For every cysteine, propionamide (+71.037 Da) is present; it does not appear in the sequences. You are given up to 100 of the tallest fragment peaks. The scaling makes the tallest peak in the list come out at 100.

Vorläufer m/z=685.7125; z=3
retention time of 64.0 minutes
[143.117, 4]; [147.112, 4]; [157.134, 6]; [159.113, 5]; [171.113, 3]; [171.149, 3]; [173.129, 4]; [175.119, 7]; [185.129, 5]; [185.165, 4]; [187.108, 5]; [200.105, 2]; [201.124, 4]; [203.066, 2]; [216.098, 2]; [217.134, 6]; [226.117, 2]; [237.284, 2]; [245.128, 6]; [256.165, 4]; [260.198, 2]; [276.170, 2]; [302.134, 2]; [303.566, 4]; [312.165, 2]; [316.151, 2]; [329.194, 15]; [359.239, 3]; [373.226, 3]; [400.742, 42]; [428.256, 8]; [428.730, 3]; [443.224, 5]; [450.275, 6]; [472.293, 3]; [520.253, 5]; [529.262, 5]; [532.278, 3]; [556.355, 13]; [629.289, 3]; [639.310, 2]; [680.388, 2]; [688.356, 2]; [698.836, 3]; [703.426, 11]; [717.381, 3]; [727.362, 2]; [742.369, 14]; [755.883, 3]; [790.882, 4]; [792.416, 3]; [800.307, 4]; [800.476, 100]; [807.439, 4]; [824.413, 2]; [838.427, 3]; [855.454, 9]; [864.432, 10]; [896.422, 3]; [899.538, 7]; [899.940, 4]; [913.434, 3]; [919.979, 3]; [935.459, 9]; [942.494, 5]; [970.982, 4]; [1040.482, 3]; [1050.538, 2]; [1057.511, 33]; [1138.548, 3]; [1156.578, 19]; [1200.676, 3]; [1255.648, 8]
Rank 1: KAQDEGLLSDVVPFKVPGR
Confidence: 0.99
Backbone bonds with an ion: 13 of 18
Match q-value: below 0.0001
Protein match: Trifunctional enzyme subunit beta, mitochondrial (HADHB, O46629)
Protein's organism: Bos taurus
Observed mass: 2054.116 Da
Residues the ladder does not order: K1-D4, E5-G6, P17-G18
Assignments: {"int(GL-CO)": 143.117, "int(GL)": 171.113, "int(LS-CO)": 173.129, "y1": 175.119, "int(LS)": 201.124, "int(SD)": 203.066, "int(PF-CO)": 217.134, "int(PF)": 245.128, "int(FK)": 276.170, "int(SDV)": 302.134, "y3-NH3": 312.165, "int(LSD)": 316.151, "y3": 329.194, "y7 2+": 400.742, "y4": 428.256, "b4": 443.224, "y8 2+": 450.275, "int(VPFK)": 472.293, "b10-H2O 2+": 520.253, "b10 2+": 529.262, "y5": 556.355, "b6": 629.289, "y6": 703.426, "b7": 742.369, "y7": 800.476, "b8-NH3": 838.427, "b8": 855.454, "y8": 899.538, "y17-NH3 2+": 919.979, "b9": 942.494, "b10-NH3": 1040.482, "b10": 1057.511, "b11": 1156.578, "y11": 1200.676, "b12": 1255.648}

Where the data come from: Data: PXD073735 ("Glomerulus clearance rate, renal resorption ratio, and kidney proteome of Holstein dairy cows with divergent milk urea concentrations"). The sample originates from Bos taurus. Peptides were produced with trypsin as the protease. Note that the instrument was Q Exactive HF.